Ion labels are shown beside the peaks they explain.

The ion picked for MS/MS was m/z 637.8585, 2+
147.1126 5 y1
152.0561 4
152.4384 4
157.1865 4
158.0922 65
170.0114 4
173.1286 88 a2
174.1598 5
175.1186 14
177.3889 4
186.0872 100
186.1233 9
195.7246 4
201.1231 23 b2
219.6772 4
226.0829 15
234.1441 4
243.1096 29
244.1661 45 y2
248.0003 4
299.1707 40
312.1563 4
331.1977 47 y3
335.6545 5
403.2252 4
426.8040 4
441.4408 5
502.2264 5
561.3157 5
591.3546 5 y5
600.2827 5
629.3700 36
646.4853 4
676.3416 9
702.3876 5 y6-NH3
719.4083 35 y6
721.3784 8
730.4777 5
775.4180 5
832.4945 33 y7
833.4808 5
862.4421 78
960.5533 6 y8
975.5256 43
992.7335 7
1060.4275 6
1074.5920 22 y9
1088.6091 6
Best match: SLNQLQFLSPK [0.99]
PTMs: none | Chemical formula: C58H95N15O17 | Precursor error: -0.5 ppm | Intensity explained: 36% | Backbone bonds with an ion: 8 of 10 | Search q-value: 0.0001 | Measured neutral mass: 1273.702 Da

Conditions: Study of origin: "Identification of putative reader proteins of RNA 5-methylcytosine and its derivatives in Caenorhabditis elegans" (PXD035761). Organism of origin: Caenorhabditis elegans. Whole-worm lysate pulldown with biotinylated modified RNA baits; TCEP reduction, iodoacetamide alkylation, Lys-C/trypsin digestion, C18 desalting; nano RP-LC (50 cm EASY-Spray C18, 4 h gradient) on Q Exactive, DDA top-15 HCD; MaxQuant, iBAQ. Sample conditions: material: whole worm lysate, RNA bait pulldown; time: gravid adult; medium: NGM plates with E. coli HB101. Cleaved with trypsin. Spectrometer: Q Exactive. Charge deconvolution was applied to those fragments whose charge was readable.